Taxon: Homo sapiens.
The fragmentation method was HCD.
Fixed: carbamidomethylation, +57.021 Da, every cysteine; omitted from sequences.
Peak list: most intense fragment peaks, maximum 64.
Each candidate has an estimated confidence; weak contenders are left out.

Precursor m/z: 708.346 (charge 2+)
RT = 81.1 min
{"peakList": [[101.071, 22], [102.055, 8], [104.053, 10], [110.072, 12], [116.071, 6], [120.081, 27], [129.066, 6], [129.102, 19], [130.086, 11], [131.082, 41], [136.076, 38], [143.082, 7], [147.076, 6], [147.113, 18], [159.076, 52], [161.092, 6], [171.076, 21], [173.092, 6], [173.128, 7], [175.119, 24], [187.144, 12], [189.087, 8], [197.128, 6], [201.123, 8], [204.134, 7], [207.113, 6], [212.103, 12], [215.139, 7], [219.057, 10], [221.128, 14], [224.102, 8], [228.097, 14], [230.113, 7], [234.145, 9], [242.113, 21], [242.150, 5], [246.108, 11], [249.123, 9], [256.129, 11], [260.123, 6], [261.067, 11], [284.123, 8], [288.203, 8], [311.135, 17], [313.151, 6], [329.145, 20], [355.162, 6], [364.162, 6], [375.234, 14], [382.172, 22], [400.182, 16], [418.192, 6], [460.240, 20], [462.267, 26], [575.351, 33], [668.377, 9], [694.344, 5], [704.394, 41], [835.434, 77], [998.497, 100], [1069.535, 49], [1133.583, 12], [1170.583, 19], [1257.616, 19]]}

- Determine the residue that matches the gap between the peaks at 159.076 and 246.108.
  The observed gap, 87.032, agrees with the residue mass of serine (S), 87.032.

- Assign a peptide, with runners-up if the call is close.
  SASTAYMELSSLR, probability 99%

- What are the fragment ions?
  y1	175.119
y2	288.203
y3	375.234
y4	462.267
y5	575.351
y6	704.394
y7	835.434
y8	998.497
y9	1069.535
y10	1170.583
y11	1257.616
b2	159.076
b3	246.108
b5	418.192
b3-H2O	228.097
b4-H2O	329.145
b5-H2O	400.182
a2	131.082
internal ST-CO	161.092
internal ST-H2O	171.076
internal TA	173.092
internal LS-CO	173.128
internal ST	189.087
internal LS	201.123
internal AST-H2O	242.113
internal AST	260.123
immonium E	102.055
immonium M	104.053
immonium Y	136.076

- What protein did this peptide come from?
  Immunoglobulin heavy variable 1-3 (IGHV1-3, A0A0C4DH29), residues 94 to 106.